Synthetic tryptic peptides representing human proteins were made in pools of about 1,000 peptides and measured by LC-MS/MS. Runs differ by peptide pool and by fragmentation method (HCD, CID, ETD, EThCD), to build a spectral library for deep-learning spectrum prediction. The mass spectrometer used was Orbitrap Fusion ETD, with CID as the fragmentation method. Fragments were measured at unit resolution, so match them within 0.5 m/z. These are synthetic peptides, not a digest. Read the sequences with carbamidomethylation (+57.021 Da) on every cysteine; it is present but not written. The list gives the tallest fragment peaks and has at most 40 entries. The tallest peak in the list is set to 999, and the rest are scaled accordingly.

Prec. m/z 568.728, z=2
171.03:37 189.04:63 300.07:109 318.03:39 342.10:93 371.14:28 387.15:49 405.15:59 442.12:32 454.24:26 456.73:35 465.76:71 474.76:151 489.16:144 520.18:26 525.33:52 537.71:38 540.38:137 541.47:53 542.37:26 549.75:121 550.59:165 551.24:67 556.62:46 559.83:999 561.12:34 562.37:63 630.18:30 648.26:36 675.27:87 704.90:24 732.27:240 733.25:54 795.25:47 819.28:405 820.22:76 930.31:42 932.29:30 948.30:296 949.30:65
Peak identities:
ion	m/z
y3	342.10
y4	489.16
y6	675.27
y7	732.27
y8	819.28
y9	948.30
y9²⁺	474.76
y10²⁺	525.33
b2	189.04
b3	318.03
b4	405.15
b7	648.26
b8	795.25
b9	932.29
y9-H2O	930.31
b2-H2O	171.03
b3-H2O	300.07
b4-H2O	387.15
b7-H2O	630.18
precursor-H2O²⁺	559.83
y7+i	733.25
y8+i	820.22
y9+i	949.30
Possible peptides: {"STESGDAFHGE": 0.99}
Mods: none
Elemental formula: C46H65N13O21
Monoisotopic mass: 1135.4418 Da
Intensity explained: 76%
Bonds covered: 8 of 10
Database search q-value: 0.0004
Observed mass: 1135.441 Da
Residues the ladder does not order: D6-A7, G10-E11